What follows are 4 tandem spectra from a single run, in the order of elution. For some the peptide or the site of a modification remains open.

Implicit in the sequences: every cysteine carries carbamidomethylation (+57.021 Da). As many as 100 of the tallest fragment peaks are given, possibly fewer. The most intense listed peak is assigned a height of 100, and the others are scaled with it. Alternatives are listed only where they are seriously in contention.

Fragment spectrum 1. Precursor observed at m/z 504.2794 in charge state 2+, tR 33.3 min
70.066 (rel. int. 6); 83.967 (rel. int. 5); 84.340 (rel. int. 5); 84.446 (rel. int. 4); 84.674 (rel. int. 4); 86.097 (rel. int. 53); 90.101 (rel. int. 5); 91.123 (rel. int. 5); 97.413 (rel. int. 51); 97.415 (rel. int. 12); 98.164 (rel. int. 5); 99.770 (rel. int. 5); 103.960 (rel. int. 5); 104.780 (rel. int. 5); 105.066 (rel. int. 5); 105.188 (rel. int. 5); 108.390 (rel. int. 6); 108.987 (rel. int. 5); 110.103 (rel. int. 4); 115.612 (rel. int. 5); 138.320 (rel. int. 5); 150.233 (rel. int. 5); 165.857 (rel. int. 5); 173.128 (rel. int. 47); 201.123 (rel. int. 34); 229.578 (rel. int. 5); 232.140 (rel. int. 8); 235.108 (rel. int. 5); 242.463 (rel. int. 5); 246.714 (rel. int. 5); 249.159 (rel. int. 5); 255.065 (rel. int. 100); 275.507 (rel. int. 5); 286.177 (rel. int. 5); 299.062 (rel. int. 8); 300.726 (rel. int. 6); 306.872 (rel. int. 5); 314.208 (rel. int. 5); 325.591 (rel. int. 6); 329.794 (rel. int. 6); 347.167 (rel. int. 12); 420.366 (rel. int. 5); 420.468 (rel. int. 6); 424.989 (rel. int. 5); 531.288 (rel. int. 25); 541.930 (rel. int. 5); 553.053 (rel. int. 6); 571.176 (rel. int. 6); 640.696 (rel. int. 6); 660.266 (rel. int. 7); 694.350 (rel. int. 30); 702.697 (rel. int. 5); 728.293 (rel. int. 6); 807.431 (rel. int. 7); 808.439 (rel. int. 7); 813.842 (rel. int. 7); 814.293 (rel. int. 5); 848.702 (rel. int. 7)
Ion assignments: none
Suggested sequence: unassigned

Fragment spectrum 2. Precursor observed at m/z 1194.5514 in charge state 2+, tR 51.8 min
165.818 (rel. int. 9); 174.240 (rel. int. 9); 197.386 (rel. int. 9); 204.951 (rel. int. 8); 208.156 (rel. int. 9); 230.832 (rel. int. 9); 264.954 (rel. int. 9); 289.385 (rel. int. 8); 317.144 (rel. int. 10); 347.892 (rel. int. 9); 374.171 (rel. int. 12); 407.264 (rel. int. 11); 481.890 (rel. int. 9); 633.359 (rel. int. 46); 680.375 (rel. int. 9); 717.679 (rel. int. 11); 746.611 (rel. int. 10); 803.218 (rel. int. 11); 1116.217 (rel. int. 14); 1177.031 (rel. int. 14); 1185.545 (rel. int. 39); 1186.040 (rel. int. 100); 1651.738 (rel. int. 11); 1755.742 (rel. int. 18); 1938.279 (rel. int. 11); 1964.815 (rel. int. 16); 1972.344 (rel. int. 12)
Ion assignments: none
Suggested sequence: not identified

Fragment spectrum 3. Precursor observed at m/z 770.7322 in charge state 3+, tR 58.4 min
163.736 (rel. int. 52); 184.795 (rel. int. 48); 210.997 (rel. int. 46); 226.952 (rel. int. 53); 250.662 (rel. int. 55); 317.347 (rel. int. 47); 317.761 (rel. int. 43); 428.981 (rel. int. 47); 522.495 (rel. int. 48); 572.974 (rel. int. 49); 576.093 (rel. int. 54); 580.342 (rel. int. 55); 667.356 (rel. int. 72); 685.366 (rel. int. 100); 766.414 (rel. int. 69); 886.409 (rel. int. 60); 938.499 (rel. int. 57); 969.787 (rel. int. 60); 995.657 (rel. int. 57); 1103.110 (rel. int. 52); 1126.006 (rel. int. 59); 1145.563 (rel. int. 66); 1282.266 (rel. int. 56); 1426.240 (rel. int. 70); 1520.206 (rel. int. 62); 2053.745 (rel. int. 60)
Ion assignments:
766.414  y6
938.499  y8 +TA
685.366  b6
1145.563  b10
667.356  b6-H2O
Suggested sequence: FITHSVPFSEINTAFDLMLK
Reliability: tentative, 60%
Other possibilities: none

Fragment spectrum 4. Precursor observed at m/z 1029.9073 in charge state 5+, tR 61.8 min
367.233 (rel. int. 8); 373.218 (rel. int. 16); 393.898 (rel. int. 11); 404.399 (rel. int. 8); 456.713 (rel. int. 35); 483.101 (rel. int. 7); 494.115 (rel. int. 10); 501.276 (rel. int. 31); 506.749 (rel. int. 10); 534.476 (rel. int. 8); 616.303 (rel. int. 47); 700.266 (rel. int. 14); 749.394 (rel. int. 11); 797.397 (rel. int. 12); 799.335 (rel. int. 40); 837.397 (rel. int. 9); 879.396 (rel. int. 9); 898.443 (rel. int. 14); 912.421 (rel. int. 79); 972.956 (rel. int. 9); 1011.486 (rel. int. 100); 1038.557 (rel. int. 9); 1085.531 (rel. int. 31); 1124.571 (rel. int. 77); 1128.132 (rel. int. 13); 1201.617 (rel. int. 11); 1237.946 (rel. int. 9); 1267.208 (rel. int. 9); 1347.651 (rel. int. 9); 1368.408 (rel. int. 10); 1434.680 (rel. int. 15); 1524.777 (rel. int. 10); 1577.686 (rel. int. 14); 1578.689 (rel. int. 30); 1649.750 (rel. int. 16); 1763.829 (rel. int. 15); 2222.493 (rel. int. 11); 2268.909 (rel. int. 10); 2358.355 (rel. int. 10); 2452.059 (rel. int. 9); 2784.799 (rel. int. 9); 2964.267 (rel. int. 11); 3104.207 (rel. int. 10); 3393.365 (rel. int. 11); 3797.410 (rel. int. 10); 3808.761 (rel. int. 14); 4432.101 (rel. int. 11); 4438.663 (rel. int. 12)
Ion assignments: none
Suggested sequence: none found

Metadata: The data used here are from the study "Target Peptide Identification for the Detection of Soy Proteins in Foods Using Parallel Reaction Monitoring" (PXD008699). Origin (species): Glycine max. The study sought target peptides for detecting soy protein in foods such as a cookie matrix using parallel reaction monitoring. Soy ingredients were extracted and digested and analysed by data-dependent discovery LC-MS/MS to find candidate peptides. The sample: material: seed (soy ingredient); extract: Tris-HCl urea DTT PVPP buffer, tryptic digest. The digestion used trypsin. Fragmentation by HCD; spectra measured on Q Exactive.